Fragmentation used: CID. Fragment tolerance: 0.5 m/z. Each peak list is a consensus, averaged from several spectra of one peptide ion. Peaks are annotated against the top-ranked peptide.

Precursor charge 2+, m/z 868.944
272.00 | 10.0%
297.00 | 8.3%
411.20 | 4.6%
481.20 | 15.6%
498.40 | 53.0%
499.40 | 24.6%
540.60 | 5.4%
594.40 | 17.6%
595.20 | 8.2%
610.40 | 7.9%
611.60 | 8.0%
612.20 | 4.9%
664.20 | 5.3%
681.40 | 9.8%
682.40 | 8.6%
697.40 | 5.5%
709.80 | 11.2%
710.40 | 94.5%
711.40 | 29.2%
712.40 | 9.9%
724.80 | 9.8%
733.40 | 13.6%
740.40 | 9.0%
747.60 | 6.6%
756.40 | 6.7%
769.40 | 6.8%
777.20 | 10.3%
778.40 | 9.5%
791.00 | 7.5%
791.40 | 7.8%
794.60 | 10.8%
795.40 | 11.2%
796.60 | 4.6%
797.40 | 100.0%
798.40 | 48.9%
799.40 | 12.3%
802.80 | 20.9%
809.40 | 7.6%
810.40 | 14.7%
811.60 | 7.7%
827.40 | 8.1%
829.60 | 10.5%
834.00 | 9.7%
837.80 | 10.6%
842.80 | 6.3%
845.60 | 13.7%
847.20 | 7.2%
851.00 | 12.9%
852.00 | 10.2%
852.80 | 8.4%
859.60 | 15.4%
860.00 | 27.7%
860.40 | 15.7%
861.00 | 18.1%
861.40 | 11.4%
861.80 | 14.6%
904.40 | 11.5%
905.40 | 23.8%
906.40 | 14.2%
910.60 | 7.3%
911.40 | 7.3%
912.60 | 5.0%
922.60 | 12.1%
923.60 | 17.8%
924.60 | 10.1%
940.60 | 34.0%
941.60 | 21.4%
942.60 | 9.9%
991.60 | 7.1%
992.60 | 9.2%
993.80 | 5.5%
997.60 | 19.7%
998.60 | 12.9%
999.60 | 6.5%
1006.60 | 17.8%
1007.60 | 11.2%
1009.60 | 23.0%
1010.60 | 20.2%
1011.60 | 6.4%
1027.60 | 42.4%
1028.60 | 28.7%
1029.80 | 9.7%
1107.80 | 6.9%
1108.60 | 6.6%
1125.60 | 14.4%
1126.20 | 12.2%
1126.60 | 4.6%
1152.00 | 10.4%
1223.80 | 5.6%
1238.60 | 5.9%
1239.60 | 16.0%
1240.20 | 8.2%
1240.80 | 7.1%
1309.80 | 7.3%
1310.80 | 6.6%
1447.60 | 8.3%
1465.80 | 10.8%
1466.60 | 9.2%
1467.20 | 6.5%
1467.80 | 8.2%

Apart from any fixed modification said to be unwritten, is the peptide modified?
No, none.

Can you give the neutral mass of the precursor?
1735.873 Da, the result of (m/z minus 1.00728) times 2.

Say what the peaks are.
y4 (498.40); y6 +PD (710.40); y7 +S (797.40); y8 +L (910.60); y9 +S (997.60); y10 +Q (1125.60); y11 +L (1238.60); y12 +A (1309.80); b7 (740.40); b8 +S (827.40); b9 +L (940.60); b10 +S (1027.60); b12 +PD (1239.60); b14 +PE (1465.80); b4-NH3 (411.20); b6-H2O (594.40); b8-H2O (809.40); b8-NH3 (810.40); b9-H2O (922.60); b9-NH3 (923.60); b10-H2O (1009.60); precursor-H2O²⁺ (860.00); y6+i (711.40); y7+i (798.40); b8-NH3+i (811.60); b9-NH3+i (924.60); b9+i (941.60); y9+i (998.60); b10+i (1028.60); y12+i (1310.80)

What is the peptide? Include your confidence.
- EANIALQSLSPDPEPR - 99%

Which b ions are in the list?
b7, b8, b9, b10, b12 and b14.

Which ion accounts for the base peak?
m/z 797.40 is y7: the last 7 residues (SPDPEPR), charge 1+.

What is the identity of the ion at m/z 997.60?
m/z 997.60: y9, the last 9 residues (SLSPDPEPR), charge 1+.

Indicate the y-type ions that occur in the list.
y4, y6, y7, y8, y9, y10, y11 and y12.